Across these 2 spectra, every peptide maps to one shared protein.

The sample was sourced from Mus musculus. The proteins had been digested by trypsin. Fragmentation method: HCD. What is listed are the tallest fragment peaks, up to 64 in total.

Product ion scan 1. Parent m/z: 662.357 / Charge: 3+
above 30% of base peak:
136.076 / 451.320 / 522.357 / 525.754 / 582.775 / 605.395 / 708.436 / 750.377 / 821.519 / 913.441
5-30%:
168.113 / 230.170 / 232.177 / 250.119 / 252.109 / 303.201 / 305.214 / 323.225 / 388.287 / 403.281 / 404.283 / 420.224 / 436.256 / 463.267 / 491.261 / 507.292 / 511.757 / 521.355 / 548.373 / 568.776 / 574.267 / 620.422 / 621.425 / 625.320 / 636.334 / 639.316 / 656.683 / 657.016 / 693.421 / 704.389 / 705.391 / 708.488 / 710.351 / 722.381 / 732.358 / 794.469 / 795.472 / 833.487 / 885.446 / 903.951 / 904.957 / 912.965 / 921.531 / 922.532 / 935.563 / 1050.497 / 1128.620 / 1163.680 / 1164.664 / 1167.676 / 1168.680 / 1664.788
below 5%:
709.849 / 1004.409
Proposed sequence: [TMTpro]-MAENYHNIWAK[TMTpro] [very strong]
Peak annotations:
582.775,b7++
708.436,y3
522.357,y2
913.441,b5
451.320,y1
750.377,b4
525.754,b6++
136.076,imm Y
821.519,y4
639.316,b8++
935.563,y5
885.446,a5
305.214,cleaved tag
636.334,b3
252.109,int HN
436.256,b1
507.292,b2
657.016,precursor-NH3+++ M+1
722.381,a4
732.358,b9++
1050.497,b6
574.267,b7-NH3++
656.683,precursor-NH3+++

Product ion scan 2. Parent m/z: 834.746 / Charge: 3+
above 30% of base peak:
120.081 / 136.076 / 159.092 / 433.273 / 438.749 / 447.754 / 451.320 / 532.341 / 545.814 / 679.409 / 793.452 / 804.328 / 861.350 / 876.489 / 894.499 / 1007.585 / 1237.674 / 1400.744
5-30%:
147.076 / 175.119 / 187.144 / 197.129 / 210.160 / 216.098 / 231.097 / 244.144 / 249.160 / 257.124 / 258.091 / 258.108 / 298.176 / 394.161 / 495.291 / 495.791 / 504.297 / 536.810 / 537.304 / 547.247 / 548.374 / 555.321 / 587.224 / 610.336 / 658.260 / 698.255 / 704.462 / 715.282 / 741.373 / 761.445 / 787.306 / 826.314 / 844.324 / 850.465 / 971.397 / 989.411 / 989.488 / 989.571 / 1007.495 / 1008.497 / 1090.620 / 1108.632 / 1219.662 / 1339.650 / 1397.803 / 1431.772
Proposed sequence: [TMTpro]-QVFNTLTEYIQGPC[Carbamidomethyl]TGNQQ [very strong]
Peak annotations:
532.341,b2
120.081,imm F
793.452,b4
894.499,b5
679.409,b3
136.076,imm Y
433.273,b1
1007.585,b6
1237.674,b8
861.350,y8
804.328,y7
876.489,b5-H2O
1400.744,b9
257.124,y2-H2O
231.097,int TE
147.076,y1
1108.632,b7
971.397,y9-H2O
258.108,y2-NH3
547.247,y5
258.091,int PC[Carbamidomethyl]
787.306,y7-NH3
1219.662,b8-H2O
216.098,int NT
1090.620,b7-H2O
989.571,b6-H2O
844.324,y8-NH3
989.411,y9
394.161,int TEY
658.260,int PC[Carbamidomethyl]TGNQ

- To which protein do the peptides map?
  Ryanodine receptor 2 (Ryr2, E9Q401).